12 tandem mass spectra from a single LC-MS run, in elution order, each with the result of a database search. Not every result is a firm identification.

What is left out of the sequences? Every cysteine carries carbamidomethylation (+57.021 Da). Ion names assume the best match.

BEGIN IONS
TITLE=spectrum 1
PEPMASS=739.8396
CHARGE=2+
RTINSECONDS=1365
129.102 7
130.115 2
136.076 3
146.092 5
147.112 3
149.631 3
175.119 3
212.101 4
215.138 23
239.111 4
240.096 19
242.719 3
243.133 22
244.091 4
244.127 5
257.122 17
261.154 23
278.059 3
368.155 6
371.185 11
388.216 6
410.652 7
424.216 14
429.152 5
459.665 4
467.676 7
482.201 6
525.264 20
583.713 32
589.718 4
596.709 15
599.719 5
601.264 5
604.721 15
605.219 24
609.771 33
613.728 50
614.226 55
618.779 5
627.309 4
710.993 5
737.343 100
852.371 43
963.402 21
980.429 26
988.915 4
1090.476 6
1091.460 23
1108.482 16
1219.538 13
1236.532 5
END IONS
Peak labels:
m/z 147.11: y1
m/z 261.15: y2
m/z 424.22: y3
m/z 525.26: y4
m/z 737.34: y6
m/z 852.37: y7
m/z 980.43: y8
m/z 1108.48: y9
m/z 1236.53: y10
m/z 618.78: y10++
m/z 243.13: b2
m/z 627.31: b5
m/z 129.10: y1-H2O
m/z 244.13: y2-NH3
m/z 963.40: y8-NH3
m/z 482.20: y8-NH3++
m/z 1090.48: y9-H2O
m/z 1091.46: y9-NH3
m/z 609.77: y10-H2O++
m/z 215.14: a2
m/z 244.09: internal QD
m/z 257.12: internal QQ
m/z 136.08: imm Y
Proposed peptides:
#1 LEQQQDPDTYNK (confidence 99%)
Modified residues: none
Calculated monoisotopic mass: 1477.6685 Da
Error: -2.6 ppm
Explained intensity: 57%

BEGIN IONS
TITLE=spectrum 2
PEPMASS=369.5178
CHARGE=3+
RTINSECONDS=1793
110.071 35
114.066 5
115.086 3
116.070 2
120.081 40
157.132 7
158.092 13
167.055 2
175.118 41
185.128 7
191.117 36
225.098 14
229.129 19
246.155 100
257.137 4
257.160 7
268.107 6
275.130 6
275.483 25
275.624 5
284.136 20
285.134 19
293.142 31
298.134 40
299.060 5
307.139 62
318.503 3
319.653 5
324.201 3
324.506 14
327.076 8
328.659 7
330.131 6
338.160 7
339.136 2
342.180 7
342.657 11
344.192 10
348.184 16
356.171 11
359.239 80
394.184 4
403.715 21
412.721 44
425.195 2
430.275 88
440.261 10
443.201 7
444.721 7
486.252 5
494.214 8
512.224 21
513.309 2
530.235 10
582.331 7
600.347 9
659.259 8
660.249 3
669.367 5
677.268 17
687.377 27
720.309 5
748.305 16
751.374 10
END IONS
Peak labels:
m/z 175.12: y1
m/z 246.16: y2
m/z 359.24: y3
m/z 430.28: y4
m/z 751.37: y7
m/z 444.72: y8++
m/z 356.17: b3
m/z 443.20: b4
m/z 530.24: b5
m/z 677.27: b6
m/z 339.14: b6++
m/z 748.31: b7
m/z 158.09: y1-NH3
m/z 229.13: y2-NH3
m/z 513.31: y5-CH4SO
m/z 600.35: y6-CH4SO
m/z 687.38: y7-CH4SO
m/z 412.72: y8-CH4SO++
m/z 338.16: b3-H2O
m/z 425.20: b4-H2O
m/z 512.22: b5-H2O
m/z 659.26: b6-H2O
m/z 330.13: b6-H2O++
m/z 191.12: a2
m/z 720.31: a7
m/z 348.18: precursor-CH4SO+++
m/z 157.13: internal AL-CO
m/z 185.13: internal AL
m/z 225.10: internal HS
m/z 257.14: internal FH-CO
m/z 285.13: internal FH
m/z 110.07: imm H
m/z 120.08: imm F
Proposed peptides:
#1 AFHSSM[+15.9949]ALAR (confidence 99%)
Modified residues: oxidation on M6
Calculated monoisotopic mass: 1105.5339 Da
Error: -2.1 ppm
Explained intensity: 68%

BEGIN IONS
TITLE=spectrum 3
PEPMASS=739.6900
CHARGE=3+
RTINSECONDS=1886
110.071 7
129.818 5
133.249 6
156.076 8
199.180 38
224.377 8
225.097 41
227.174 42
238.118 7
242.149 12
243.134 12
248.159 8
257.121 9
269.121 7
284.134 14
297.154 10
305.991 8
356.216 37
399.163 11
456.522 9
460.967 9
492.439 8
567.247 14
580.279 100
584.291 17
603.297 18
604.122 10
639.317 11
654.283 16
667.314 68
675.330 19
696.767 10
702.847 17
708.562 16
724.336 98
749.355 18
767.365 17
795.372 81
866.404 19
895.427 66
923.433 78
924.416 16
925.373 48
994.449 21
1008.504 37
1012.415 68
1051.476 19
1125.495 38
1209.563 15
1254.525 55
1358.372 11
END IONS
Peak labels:
m/z 156.08: y1
m/z 284.13: y2
m/z 580.28: y5
m/z 667.31: y6
m/z 724.34: y7
m/z 795.37: y8
m/z 866.40: y9
m/z 923.43: y10
m/z 1051.48: y12
m/z 1209.56: y14
m/z 225.10: b2
m/z 399.16: b4
m/z 567.25: b6
m/z 654.28: b7
m/z 767.37: b8
m/z 895.43: b9
m/z 1008.50: b10
m/z 749.36: b8-H2O
m/z 603.30: b13-H2O++
m/z 639.32: b14-NH3++
m/z 702.85: b16-H2O++
m/z 242.15: internal LQ
m/z 257.12: internal QQ
m/z 297.15: internal PAQ
m/z 110.07: imm H
Proposed peptides:
#1 SHSSPASLQLGTGAGAAGSPAQQH (confidence 99%)
Modified residues: none
Calculated monoisotopic mass: 2216.0570 Da
Error: -4.0 ppm
Explained intensity: 60%

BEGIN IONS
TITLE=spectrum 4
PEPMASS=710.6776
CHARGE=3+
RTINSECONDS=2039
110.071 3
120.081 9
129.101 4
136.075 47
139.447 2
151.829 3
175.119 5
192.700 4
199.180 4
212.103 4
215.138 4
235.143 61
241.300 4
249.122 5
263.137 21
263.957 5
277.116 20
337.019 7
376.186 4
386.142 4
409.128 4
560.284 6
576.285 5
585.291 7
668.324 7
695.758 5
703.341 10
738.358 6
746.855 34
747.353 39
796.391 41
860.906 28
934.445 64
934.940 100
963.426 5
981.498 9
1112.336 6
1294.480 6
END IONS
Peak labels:
m/z 175.12: y1
m/z 981.50: y8
m/z 703.34: y12++
m/z 746.86: y13++
m/z 860.91: y15++
m/z 934.45: y16++
m/z 263.14: b2
m/z 796.39: b7
m/z 235.14: a2
m/z 249.12: internal FE-CO
m/z 277.12: internal FE
m/z 376.19: internal VFE
m/z 110.07: imm H
m/z 120.08: imm F
m/z 136.08: imm Y
m/z 747.35: y13++ M+1
m/z 934.94: y16++ M+1
Proposed peptides:
#1 YVFEVSASEHGAQHHIYR (confidence 90%)
Modified residues: none
Calculated monoisotopic mass: 2129.0079 Da
Error: +1.4 ppm
Explained intensity: 83%

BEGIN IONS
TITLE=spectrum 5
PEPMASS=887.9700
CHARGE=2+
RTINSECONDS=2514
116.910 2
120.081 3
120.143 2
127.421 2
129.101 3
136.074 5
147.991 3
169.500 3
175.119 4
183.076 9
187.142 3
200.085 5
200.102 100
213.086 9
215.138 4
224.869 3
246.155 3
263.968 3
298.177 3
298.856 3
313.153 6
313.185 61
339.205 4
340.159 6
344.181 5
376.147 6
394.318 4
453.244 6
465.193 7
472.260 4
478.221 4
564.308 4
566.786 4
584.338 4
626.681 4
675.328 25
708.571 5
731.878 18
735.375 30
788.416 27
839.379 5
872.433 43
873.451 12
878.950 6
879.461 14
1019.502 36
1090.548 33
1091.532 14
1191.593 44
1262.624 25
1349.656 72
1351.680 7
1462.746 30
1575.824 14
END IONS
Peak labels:
m/z 175.12: y1
m/z 246.16: y2
m/z 735.38: y7
m/z 872.43: y8
m/z 1019.50: y9
m/z 1090.55: y10
m/z 1191.59: y11
m/z 1262.62: y12
m/z 1349.66: y13
m/z 675.33: y13++
m/z 1462.75: y14
m/z 731.88: y14++
m/z 1575.82: y15
m/z 788.42: y15++
m/z 200.10: b2
m/z 313.19: b3
m/z 584.34: b6
m/z 183.08: b2-NH3
m/z 878.95: precursor-H2O++
m/z 879.46: precursor-NH3++
m/z 120.08: imm F
Proposed peptides:
#1 AQIISATAFHSSMALAR (confidence 99%)
Modified residues: none
Calculated monoisotopic mass: 1773.9196 Da
Error: +3.3 ppm
Explained intensity: 79%

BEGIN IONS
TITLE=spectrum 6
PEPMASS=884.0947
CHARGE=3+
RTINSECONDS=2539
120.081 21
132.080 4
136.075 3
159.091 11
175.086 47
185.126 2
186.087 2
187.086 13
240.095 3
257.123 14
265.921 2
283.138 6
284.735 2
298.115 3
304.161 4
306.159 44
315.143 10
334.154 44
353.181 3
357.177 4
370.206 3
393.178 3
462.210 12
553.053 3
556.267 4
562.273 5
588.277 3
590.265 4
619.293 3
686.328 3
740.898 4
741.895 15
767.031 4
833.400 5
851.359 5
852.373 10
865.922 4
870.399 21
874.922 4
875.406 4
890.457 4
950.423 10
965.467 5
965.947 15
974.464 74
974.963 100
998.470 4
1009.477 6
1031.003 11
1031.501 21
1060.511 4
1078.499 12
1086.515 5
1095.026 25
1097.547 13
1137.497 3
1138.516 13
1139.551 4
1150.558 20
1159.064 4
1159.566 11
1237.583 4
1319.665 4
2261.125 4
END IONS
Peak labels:
m/z 870.40: y7
m/z 1097.55: y9
m/z 833.40: y15++
m/z 974.46: y18++
m/z 1031.00: y19++
m/z 1095.03: y21++
m/z 1159.06: y22++
m/z 334.15: b2
m/z 462.21: b3
m/z 590.27: b5
m/z 393.18: y3-H2O
m/z 852.37: y7-H2O
m/z 965.47: y18-H2O++
m/z 965.95: y18-NH3++
m/z 1086.52: y21-NH3++
m/z 1150.56: y22-NH3++
m/z 686.33: b6-NH3
m/z 306.16: a2
m/z 562.27: a5
m/z 185.13: internal AL
m/z 186.09: internal QG
m/z 257.12: internal QQ
m/z 283.14: internal PGQ
m/z 315.14: internal WQ
m/z 370.21: internal QGAL
m/z 588.28: internal PFSQQ
m/z 120.08: imm F
m/z 136.08: imm Y
m/z 159.09: imm W
m/z 974.96: y18++ M+1
m/z 1031.50: y19++ M+1
m/z 1159.57: y22++ M+1
Proposed peptides:
#1 FWQGALPGQAGTSHDVKPFSQQTY (confidence 90%)
Modified residues: none
Calculated monoisotopic mass: 2649.2612 Da
Error: +0.4 ppm
Explained intensity: 72%

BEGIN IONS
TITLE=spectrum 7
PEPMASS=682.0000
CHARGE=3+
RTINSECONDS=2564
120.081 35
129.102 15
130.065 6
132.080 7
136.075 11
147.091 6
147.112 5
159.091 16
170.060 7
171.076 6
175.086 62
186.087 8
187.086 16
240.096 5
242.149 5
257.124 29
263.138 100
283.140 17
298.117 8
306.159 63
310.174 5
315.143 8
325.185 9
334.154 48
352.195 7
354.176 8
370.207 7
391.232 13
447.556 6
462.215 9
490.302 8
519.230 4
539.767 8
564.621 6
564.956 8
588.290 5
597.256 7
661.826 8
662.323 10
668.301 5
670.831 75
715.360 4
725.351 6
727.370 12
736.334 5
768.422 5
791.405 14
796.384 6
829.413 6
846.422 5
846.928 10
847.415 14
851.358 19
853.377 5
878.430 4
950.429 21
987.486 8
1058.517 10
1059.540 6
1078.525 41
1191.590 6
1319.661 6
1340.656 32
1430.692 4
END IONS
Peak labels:
m/z 263.14: y2
m/z 391.23: y3
m/z 490.30: y4
m/z 829.41: y7
m/z 987.49: y9
m/z 1058.52: y10
m/z 1340.66: y13
m/z 670.83: y13++
m/z 727.37: y14++
m/z 791.41: y16++
m/z 334.15: b2
m/z 462.22: b3
m/z 519.23: b4
m/z 725.35: y6-NH3
m/z 661.83: y13-H2O++
m/z 662.32: y13-NH3++
m/z 846.42: y17-H2O++
m/z 846.93: y17-NH3++
m/z 306.16: a2
m/z 186.09: internal QG
m/z 242.15: internal GAL
m/z 257.12: internal QGA
m/z 283.14: internal PGQ
m/z 315.14: internal WQ
m/z 354.18: internal PGQA
m/z 370.21: internal QGAL
m/z 120.08: imm F
m/z 159.09: imm W
Proposed peptides:
#1 FWQGALPGQAGTSHDVKPF with an M+1 precursor (confidence 55%)
#2 FWQ[+0.9840]GALPGQAGTSHDVKPF (confidence 35%)
Deamidation and a 13C precursor both add about 1 Da.

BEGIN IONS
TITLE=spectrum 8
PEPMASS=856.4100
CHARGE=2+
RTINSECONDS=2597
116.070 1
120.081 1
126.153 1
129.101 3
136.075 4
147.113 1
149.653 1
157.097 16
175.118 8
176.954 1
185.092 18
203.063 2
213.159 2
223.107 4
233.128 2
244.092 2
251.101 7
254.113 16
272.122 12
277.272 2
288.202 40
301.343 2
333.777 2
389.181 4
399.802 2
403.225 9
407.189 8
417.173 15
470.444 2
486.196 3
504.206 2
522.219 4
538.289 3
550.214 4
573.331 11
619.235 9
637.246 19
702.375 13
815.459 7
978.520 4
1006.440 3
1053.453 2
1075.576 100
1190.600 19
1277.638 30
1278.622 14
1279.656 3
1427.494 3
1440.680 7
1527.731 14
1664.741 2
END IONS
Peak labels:
m/z 175.12: y1
m/z 288.20: y2
m/z 403.23: y3
m/z 573.33: y5
m/z 702.38: y6
m/z 815.46: y7
m/z 978.52: y8
m/z 1075.58: y9
m/z 538.29: y9++
m/z 1190.60: y10
m/z 1277.64: y11
m/z 1440.68: y12
m/z 1527.73: y13
m/z 185.09: b2
m/z 272.12: b3
m/z 522.22: b5
m/z 637.25: b6
m/z 254.11: b3-H2O
m/z 417.17: b4-H2O
m/z 504.21: b5-H2O
m/z 619.24: b6-H2O
m/z 157.10: a2
m/z 223.11: internal SY-CO
m/z 251.10: internal SY
m/z 550.21: internal PSYSD
m/z 136.08: imm Y
Proposed peptides:
#1 SPSYSDPYLEAVDIR (confidence 99%)
Modified residues: none
Calculated monoisotopic mass: 1710.8101 Da
Error: -2.7 ppm
Explained intensity: 85%

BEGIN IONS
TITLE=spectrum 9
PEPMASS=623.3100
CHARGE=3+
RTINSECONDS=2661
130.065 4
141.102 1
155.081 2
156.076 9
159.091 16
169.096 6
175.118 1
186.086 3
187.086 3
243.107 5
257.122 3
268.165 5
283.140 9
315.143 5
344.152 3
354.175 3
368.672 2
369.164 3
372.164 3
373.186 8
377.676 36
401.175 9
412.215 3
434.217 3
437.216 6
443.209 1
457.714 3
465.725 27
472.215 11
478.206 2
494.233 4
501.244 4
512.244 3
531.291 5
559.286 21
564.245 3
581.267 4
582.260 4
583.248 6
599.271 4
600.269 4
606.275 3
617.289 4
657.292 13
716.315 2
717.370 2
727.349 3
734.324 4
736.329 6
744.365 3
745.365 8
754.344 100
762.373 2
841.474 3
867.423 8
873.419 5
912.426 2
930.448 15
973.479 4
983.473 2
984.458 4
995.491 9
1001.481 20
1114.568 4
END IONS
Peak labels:
m/z 156.08: y1
m/z 243.11: y2
m/z 344.15: y3
m/z 401.18: y4
m/z 472.22: y5
m/z 600.27: y6
m/z 657.29: y7
m/z 754.34: y8
m/z 377.68: y8++
m/z 867.42: y9
m/z 434.22: y9++
m/z 995.49: y11
m/z 169.10: b2
m/z 268.17: b3
m/z 412.22: b5
m/z 559.29: b6
m/z 745.37: b7
m/z 873.42: b8
m/z 930.45: b9
m/z 1001.48: b10
m/z 1114.57: b11
m/z 582.26: y6-H2O
m/z 583.25: y6-NH3
m/z 736.33: y8-H2O
m/z 368.67: y8-H2O++
m/z 369.16: y8-NH3++
m/z 727.35: b7-H2O
m/z 912.43: b9-H2O
m/z 983.47: b10-H2O
m/z 984.46: b10-NH3
m/z 141.10: a2
m/z 531.29: a6
m/z 717.37: a7
m/z 973.48: a10
m/z 155.08: internal PG
m/z 186.09: internal QG
m/z 257.12: internal QGA
m/z 283.14: internal PGQ
m/z 315.14: internal WQ
m/z 354.18: internal PGQA
m/z 372.16: internal WQG
m/z 478.21: internal SGFW
m/z 512.24: internal PGQAGT
m/z 159.09: imm W
Proposed peptides:
#1 PAVSGFWQGALPGQAGTSH (confidence 99%)
Modified residues: none
Calculated monoisotopic mass: 1866.9013 Da
Error: +3.7 ppm
Explained intensity: 81%

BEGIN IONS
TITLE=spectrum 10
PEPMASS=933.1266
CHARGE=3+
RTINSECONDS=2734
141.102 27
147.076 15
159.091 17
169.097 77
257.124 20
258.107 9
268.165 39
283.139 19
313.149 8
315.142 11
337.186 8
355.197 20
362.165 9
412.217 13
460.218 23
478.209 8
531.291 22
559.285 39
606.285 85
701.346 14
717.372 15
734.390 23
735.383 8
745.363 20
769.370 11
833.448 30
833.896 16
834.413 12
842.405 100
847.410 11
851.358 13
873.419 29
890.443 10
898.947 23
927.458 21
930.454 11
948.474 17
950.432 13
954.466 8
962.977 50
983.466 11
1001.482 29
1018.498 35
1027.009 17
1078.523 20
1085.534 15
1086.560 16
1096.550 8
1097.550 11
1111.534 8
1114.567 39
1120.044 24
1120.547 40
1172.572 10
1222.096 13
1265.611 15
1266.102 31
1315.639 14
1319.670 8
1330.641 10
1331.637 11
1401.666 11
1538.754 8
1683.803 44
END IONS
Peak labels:
m/z 147.08: y1
m/z 362.17: y3
m/z 606.29: y5
m/z 734.39: y6
m/z 833.45: y7
m/z 948.47: y8
m/z 1085.53: y9
m/z 1172.57: y10
m/z 1330.64: y12
m/z 1401.67: y13
m/z 701.35: y13++
m/z 1683.80: y16
m/z 842.41: y16++
m/z 898.95: y17++
m/z 962.98: y19++
m/z 1027.01: y20++
m/z 1120.04: y21++
m/z 1222.10: y23++
m/z 1265.61: y24++
m/z 169.10: b2
m/z 268.17: b3
m/z 355.20: b4
m/z 412.22: b5
m/z 559.29: b6
m/z 745.36: b7
m/z 873.42: b8
m/z 930.45: b9
m/z 1001.48: b10
m/z 1114.57: b11
m/z 1096.55: b22++
m/z 257.12: y2-H2O
m/z 258.11: y2-NH3
m/z 833.90: y16-NH3++
m/z 890.44: y17-NH3++
m/z 954.47: y19-NH3++
m/z 1018.50: y20-NH3++
m/z 1111.53: y21-NH3++
m/z 337.19: b4-H2O
m/z 983.47: b10-H2O
m/z 1097.55: b11-NH3
m/z 141.10: a2
m/z 531.29: a6
m/z 717.37: a7
m/z 927.46: precursor-NH3+++
m/z 283.14: internal PGQ
m/z 315.14: internal WQ
m/z 460.22: internal PFSQ
m/z 478.21: internal SGFW
m/z 159.09: imm W
m/z 1120.55: y21++ M+1
m/z 1266.10: y24++ M+1
m/z 1331.64: y12 M+1
Proposed peptides:
#1 PAVSGFWQGALPGQAGTSHDVKPFSQQ (confidence 99%)
Modified residues: none
Calculated monoisotopic mass: 2796.3620 Da
Error: -1.4 ppm
Explained intensity: 90%

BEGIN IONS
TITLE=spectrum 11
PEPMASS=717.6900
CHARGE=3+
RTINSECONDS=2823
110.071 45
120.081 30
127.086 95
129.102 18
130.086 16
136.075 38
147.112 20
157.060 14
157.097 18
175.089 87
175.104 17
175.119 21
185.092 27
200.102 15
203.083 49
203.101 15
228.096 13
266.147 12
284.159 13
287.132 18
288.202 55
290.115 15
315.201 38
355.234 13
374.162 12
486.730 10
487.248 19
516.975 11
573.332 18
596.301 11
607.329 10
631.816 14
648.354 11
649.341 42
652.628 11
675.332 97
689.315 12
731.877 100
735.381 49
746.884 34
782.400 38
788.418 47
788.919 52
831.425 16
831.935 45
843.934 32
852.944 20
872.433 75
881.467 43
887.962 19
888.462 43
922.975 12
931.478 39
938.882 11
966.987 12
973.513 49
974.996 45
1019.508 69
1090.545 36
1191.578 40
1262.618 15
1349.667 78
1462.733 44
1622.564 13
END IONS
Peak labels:
m/z 175.12: y1
m/z 648.35: y6
m/z 735.38: y7
m/z 872.43: y8
m/z 1019.51: y9
m/z 1090.55: y10
m/z 1191.58: y11
m/z 596.30: y11++
m/z 1262.62: y12
m/z 631.82: y12++
m/z 1349.67: y13
m/z 675.33: y13++
m/z 1462.73: y14
m/z 731.88: y14++
m/z 788.42: y15++
m/z 887.96: y17++
m/z 931.48: y18++
m/z 975.00: y19++
m/z 203.08: b2
m/z 290.12: b3
m/z 689.32: b7
m/z 843.93: y16-NH3++
m/z 922.98: y18-NH3++
m/z 175.09: a2
m/z 200.10: internal AQ
m/z 287.13: internal SAQ
m/z 355.23: internal QII
m/z 110.07: imm H
m/z 120.08: imm F
m/z 788.92: y15++ M+1
Proposed peptides:
#1 AMSSAQIISATAFHSSMALAR (confidence 99%)
Modified residues: none
Calculated monoisotopic mass: 2150.0612 Da
Error: -6.1 ppm
Explained intensity: 58%

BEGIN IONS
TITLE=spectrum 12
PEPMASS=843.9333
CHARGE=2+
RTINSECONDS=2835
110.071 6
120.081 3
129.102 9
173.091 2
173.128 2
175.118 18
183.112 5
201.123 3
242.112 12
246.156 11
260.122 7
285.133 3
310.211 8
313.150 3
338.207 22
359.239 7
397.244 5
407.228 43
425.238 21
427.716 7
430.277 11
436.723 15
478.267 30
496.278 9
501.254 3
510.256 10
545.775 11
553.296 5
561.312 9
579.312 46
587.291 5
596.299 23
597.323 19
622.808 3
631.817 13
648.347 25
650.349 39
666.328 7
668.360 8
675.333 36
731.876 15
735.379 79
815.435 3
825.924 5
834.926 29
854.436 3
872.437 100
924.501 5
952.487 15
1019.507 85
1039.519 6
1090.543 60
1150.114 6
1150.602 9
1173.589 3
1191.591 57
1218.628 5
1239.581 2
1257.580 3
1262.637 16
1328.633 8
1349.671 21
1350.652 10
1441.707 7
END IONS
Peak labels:
m/z 175.12: y1
m/z 246.16: y2
m/z 359.24: y3
m/z 430.28: y4
m/z 561.31: y5
m/z 648.35: y6
m/z 735.38: y7
m/z 872.44: y8
m/z 436.72: y8++
m/z 1019.51: y9
m/z 510.26: y9++
m/z 1090.54: y10
m/z 545.78: y10++
m/z 1191.59: y11
m/z 596.30: y11++
m/z 1262.64: y12
m/z 631.82: y12++
m/z 1349.67: y13
m/z 675.33: y13++
m/z 731.88: y14++
m/z 338.21: b3
m/z 425.24: b4
m/z 496.28: b5
m/z 597.32: b6
m/z 668.36: b7
m/z 815.44: b8
m/z 952.49: b9
m/z 1039.52: b10
m/z 1257.58: b12
m/z 1328.63: b13
m/z 1441.71: b14
m/z 854.44: y8-H2O
m/z 427.72: y8-H2O++
m/z 501.25: y9-H2O++
m/z 1173.59: y11-H2O
m/z 587.29: y11-H2O++
m/z 622.81: y12-H2O++
m/z 666.33: y13-H2O++
m/z 407.23: b4-H2O
m/z 478.27: b5-H2O
m/z 579.31: b6-H2O
m/z 650.35: b7-H2O
m/z 1239.58: b12-H2O
m/z 310.21: a3
m/z 397.24: a4
m/z 834.93: precursor-H2O++
m/z 173.09: internal AT
m/z 173.13: internal IS-CO
m/z 183.11: internal IS-H2O
m/z 201.12: internal IS
m/z 242.11: internal SAT-H2O
m/z 260.12: internal SAT
m/z 285.13: internal FH
m/z 110.07: imm H
m/z 120.08: imm F
Proposed peptides:
#1 [-17.0265]-QIISATAFHSSMALAR (confidence 99%)
Modified residues: cyclisation to pyroglutamate on the N-terminus
Calculated monoisotopic mass: 1685.8559 Da
Error: -2.3 ppm
Explained intensity: 95%

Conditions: This sample is of Homo sapiens origin. Fragmentation mode: HCD.